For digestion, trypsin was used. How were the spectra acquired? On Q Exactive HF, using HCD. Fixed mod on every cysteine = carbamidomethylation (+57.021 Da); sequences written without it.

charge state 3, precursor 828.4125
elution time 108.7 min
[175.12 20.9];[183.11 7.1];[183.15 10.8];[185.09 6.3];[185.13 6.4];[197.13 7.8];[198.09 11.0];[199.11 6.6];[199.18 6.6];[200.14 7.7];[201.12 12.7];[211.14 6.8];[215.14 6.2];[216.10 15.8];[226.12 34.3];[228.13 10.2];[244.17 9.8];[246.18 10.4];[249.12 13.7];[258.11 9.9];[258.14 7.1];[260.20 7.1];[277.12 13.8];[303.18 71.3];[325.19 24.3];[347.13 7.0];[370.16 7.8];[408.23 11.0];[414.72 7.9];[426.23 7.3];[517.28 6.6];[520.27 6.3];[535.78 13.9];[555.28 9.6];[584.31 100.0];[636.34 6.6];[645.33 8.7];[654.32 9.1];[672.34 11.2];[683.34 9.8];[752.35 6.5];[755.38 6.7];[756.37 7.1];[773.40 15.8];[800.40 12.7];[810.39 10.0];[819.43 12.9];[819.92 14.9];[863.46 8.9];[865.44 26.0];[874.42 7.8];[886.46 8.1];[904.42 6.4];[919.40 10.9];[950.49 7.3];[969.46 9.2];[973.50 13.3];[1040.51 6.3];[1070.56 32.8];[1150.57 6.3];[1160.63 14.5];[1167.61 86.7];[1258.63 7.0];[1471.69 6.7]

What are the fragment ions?
y1 = 175.12, VT-H2O internal = 183.11, PS internal = 185.09, QS-H2O internal = 198.09, QV-CO internal = 200.14, VT internal = 201.12, QS internal = 216.10, PQ internal = 226.12, QV internal = 228.13, a2 = 249.12, EQ internal = 258.11, b2 = 277.12, y2 = 303.18, PQV internal = 325.19, PQVT internal = 426.23, y4 = 517.28, y9(2+) = 535.78, PQVTE internal = 555.28, y10(2+) = 584.31, y5 = 645.33, b6-H2O = 654.32, b6 = 672.34, PQVTEQ internal = 683.34, b7-H2O = 755.38, y6-NH3 = 756.37, b7 = 773.40, y7 = 886.46, y8 = 973.50, y9 = 1070.56, y10-NH3 = 1150.57, y10 = 1167.61

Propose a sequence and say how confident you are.
EFAPQVTEQSAQPPSLQQVDQR [firm, 99%]

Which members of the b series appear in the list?
b2, b6 and b7.

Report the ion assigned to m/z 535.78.
The peak at m/z 535.78 belongs to y9(2+), i.e. the last 9 residues (PSLQQVDQR), charge 2+.

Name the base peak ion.
For m/z 584.31, the assignment is y10(2+): the last 10 residues (PPSLQQVDQR), charge 2+.